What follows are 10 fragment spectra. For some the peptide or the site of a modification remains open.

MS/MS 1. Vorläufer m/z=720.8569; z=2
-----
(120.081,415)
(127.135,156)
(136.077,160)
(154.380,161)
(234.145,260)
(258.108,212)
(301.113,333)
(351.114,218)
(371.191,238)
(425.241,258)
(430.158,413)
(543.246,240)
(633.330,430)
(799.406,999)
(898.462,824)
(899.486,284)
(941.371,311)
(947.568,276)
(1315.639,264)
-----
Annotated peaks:
  234.145 y2 +SK
  799.406 y7
  898.462 y8 +V
  301.113 b2 +(+43.01)-EQ
  430.158 b3 +E
  543.246 b4 +L
  258.108 int QE
  371.191 int QEL
  120.081 immonium F
Peptide call: (+43.01)-EQELVSFMSISK (confidence 0.40)
Measured neutral mass: 1439.699 Da

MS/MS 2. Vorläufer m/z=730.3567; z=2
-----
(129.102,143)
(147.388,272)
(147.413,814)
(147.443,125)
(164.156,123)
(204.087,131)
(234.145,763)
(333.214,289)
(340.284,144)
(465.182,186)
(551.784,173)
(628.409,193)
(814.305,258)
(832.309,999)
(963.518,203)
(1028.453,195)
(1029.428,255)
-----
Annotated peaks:
  234.145 y2 +SK
  333.214 y3 +V
  628.409 y6 +PVV
  963.518 y9 +N(+0.98)GY
  832.309 b7
  465.182 b8^2 +P
  129.102 y1-H2O
  814.305 b7-H2O
Peptide call: ETEHN(+0.98)GYPVVVSK (confidence 0.85)
Measured neutral mass: 1458.699 Da

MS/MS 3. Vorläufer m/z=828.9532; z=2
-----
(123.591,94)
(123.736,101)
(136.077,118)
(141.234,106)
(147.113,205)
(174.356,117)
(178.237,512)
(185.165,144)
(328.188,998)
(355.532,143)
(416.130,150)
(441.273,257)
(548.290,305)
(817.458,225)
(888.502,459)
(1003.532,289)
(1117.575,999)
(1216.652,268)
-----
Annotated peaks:
  147.113 y1 +K
  548.290 y6
  817.458 y9 +GVI
  888.502 y10 +A
  1003.532 y11 +N(+0.98)
  1117.575 y12 +N
  1216.652 y13 +V
  328.188 b3 +LDV
  441.273 b4 +L
Peptide call: LDVLVNN(+0.98)AGVIGMGGVK (confidence 0.98)
Species: Trichoplusia ni
Measured neutral mass: 1655.892 Da

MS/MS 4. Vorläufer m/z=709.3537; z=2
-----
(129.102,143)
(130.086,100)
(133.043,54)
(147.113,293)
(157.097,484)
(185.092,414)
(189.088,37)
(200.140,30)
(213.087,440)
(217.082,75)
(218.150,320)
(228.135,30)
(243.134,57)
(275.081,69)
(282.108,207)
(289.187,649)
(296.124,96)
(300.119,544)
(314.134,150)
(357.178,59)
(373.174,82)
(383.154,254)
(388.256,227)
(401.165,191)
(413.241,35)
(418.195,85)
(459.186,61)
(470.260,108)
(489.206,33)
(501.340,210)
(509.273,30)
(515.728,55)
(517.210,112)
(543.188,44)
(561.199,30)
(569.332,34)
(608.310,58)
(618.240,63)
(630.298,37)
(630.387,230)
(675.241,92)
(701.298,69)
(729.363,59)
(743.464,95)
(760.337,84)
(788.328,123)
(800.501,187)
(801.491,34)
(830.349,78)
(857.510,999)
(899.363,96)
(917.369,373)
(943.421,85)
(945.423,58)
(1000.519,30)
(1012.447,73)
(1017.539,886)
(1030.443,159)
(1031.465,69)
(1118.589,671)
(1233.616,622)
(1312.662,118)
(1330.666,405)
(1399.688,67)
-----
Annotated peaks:
  147.113 y1 +K
  218.150 y2 +A
  289.187 y3 +A
  388.256 y4 +V
  501.340 y5 +L
  630.387 y6 +E
  743.464 y7 +I
  857.510 y9 +GG
  1017.539 y10 +C(+57.02)
  509.273 y10^2
  1118.589 y11 +T
  1233.616 y12 +D
  1330.666 y13 +P
  185.092 b2 +SP
  300.119 b3 +D
  401.165 b4 +T
  561.199 b5 +C(+57.02)
  675.241 b7 +GG
  788.328 b8 +I
  917.369 b9 +E
  1030.443 b10 +L
  129.102 y1-H2O
  130.086 y1-NH3
  200.140 y2-H2O
  1000.519 y10-NH3
  608.310 y12-H2O^2
  1312.662 y13-H2O
  282.108 b3-H2O
  383.154 b4-H2O
  543.188 b5-H2O
  899.363 b9-H2O
  1012.447 b10-H2O
  157.097 a2
  373.174 a4
  189.088 int DT-CO
  213.087 int PD
  217.082 int DT
  228.135 int GGI
  243.134 int IE
  275.081 int C(+57.02)GG
  296.124 int PDT-H2O
  314.134 int PDT
  357.178 int GGIE
  413.241 int GIEL
  133.043 immonium C(cam)
Peptide call: SPDTC(+57.02)GGIELVAAK (confidence 0.99)
Species: Trichoplusia ni
Measured neutral mass: 1416.693 Da

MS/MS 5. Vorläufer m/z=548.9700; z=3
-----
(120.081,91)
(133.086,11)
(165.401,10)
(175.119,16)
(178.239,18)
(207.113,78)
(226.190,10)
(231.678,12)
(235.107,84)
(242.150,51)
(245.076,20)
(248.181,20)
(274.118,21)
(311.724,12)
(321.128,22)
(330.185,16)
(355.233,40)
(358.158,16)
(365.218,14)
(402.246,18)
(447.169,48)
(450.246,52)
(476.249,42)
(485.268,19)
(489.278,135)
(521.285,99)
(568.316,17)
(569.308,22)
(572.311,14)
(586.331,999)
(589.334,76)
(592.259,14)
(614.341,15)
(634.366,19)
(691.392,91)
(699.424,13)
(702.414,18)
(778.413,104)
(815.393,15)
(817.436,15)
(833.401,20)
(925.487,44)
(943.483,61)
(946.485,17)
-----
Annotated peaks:
  175.119 y1 +R
  402.246 y3 +LN
  489.278 y4 +S
  586.331 y5 +P
  699.424 y6 +L
  943.483 y8 +DE
  235.107 b2 +SF
  476.249 b4 +IQ
  589.334 b5 +L
  702.414 b6 +I
  817.436 b7 +D
  946.485 b8 +E
  568.316 y5-H2O
  569.308 y5-NH3
  330.185 b3-H2O
  572.311 b5-NH3
  207.113 a2
  242.150 int IQ
  245.076 int DE
  355.233 int IQL
  358.158 int IDE
  120.081 immonium F
Peptide call: SFIQLIDELPSLNR (confidence 0.99)
Measured neutral mass: 1643.888 Da

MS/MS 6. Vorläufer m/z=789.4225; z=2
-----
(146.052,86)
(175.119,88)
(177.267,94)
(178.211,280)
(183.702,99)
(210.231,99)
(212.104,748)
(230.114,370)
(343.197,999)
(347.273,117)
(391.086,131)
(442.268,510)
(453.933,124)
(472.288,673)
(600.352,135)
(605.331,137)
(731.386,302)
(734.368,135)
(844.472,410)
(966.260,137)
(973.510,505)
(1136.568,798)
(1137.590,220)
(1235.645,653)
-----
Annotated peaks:
  175.119 y1 +R
  472.288 y4 +PTV
  600.352 y5 +Q
  731.386 y6 +M
  844.472 y7 +L
  973.510 y8 +E
  1136.568 y9 +Y
  1235.645 y10 +V
  230.114 b2 +(+43.01)-SV
  343.197 b3 +I
  442.268 b4 +V
  605.331 b5 +Y
  734.368 b6 +E
  212.104 b2-H2O
Peptide call: (+43.01)-SVIVYELMQPTVR (confidence 0.90)
Measured neutral mass: 1576.830 Da

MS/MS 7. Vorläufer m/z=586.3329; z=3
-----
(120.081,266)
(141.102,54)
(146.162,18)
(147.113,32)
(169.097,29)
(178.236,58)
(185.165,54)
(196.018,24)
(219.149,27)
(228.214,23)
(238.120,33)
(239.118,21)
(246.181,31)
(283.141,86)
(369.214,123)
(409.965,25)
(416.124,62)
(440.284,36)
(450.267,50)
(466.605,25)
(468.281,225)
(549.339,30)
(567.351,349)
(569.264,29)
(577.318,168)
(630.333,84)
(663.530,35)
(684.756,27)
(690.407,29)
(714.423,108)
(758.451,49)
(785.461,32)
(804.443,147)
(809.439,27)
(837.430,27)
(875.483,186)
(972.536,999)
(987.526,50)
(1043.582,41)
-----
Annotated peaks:
  147.113 y1 +K
  246.181 y2 +V
  577.318 y5 +TTE
  690.407 y6 +I
  804.443 y7 +N
  875.483 y8 +A
  972.536 y9 +P
  1043.582 y10 +A
  369.214 b4
  468.281 b5 +V
  567.351 b6 +V
  714.423 b7 +F
  785.461 b8 +A
  238.120 b3-H2O
  450.267 b5-H2O
  549.339 b6-H2O
  141.102 int AP-CO
  169.097 int AP
  283.141 int PAN
  120.081 immonium F
Peptide call: PGTIVVFAPANITTEVK (confidence 0.99)
Measured neutral mass: 1755.977 Da

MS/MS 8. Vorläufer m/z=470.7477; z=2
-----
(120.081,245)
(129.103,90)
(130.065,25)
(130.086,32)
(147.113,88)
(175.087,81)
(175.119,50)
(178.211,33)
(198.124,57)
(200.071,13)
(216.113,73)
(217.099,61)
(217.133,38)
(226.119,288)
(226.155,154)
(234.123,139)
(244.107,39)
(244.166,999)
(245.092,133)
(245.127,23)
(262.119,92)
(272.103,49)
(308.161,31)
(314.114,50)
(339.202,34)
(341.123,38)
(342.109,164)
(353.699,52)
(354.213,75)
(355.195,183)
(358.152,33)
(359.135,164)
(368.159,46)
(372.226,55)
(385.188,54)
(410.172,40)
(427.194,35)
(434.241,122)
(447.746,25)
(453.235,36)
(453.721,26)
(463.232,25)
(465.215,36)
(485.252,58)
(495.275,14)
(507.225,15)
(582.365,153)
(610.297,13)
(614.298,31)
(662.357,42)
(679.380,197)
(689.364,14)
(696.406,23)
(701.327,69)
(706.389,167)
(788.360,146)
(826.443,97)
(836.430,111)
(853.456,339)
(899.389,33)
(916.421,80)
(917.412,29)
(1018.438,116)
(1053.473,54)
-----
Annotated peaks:
  147.113 y1 +K
  244.166 y2 +P
  372.226 y3 +Q
  582.365 y5 +LP
  679.380 y6 +N(-17.03)
  826.443 y7 +F
  262.119 b2 +NF
  359.135 b3 +N(-17.03)
  129.103 y1-H2O
  130.086 y1-NH3
  226.155 y2-H2O
  354.213 y3-H2O
  355.195 y3-NH3
  662.357 y6-NH3
  244.107 b2-H2O
  245.092 b2-NH3
  341.123 b3-H2O
  342.109 b3-NH3
  234.123 a2
  198.124 int PQ-CO
  226.119 int PQ
  308.161 int N(-17.03)LP
  339.202 int LPQ
  120.081 immonium F
Peptide call: NFN(-17.03)LPQPK (confidence 0.75)
Measured neutral mass: 939.481 Da

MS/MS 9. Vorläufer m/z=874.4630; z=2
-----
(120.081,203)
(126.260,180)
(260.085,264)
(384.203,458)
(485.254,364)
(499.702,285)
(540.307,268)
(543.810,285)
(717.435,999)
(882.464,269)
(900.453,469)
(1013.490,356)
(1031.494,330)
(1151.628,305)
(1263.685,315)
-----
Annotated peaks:
  717.435 y6
  1263.685 y11
  384.203 b3 +VFH
  485.254 b4 +T
  900.453 b8
  1031.494 b9 +M
  882.464 b8-H2O
  1013.490 b9-H2O
  120.081 immonium F
Peptide call: VFHTLSNTMPNLFVK (confidence 0.85)
Species: Trichoplusia ni
Measured neutral mass: 1746.911 Da

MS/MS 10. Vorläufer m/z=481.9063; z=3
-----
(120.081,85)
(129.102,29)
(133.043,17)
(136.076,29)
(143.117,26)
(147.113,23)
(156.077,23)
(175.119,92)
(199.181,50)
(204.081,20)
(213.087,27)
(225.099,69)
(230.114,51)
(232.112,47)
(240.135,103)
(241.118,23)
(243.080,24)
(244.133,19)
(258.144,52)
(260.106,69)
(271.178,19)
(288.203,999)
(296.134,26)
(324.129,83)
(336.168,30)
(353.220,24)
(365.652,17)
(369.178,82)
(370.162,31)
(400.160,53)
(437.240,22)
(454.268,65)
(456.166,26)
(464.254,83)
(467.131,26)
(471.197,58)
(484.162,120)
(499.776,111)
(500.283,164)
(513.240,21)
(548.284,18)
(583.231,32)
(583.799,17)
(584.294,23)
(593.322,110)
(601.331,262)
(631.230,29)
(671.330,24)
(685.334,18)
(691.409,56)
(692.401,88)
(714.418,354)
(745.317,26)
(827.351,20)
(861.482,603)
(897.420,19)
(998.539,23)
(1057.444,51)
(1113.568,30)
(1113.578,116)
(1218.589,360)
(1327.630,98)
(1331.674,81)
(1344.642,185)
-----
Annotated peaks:
  175.119 y1 +R
  288.203 y2 +I
  500.283 y4 +PD
  601.331 y5 +T
  714.418 y6 +I
  861.482 y7 +F
  998.539 y8 +H
  499.776 y8^2
  1113.568 y9 +N(+0.98)
  1344.642 y11 +C(+57.02)A
  260.106 b2 +VC(+57.02)
  583.231 b5 +AN(+0.98)H
  365.652 b6^2 +F
  271.178 y2-NH3
  548.284 y9-H2O^2
  583.799 y10-H2O^2
  232.112 a2
  213.087 int PD
  324.129 int AN(+0.98)H
  400.160 int N(+0.98)HF
  471.197 int AN(+0.98)HF
  484.162 int C(+57.02)AN(+0.98)H
  120.081 immonium F
  133.043 immonium C(cam)
Peptide call: VC(+57.02)AN(+0.98)HFITPDIR (confidence 0.99)
Measured neutral mass: 1442.697 Da

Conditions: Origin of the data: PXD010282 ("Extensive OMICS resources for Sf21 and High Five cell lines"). The study's record names Spodoptera frugiperda and Trichoplusia ni. For digestion, trypsin was used. The peak lists were processed by MaxQuant, which moves fragments of known charge to their 1+ m/z.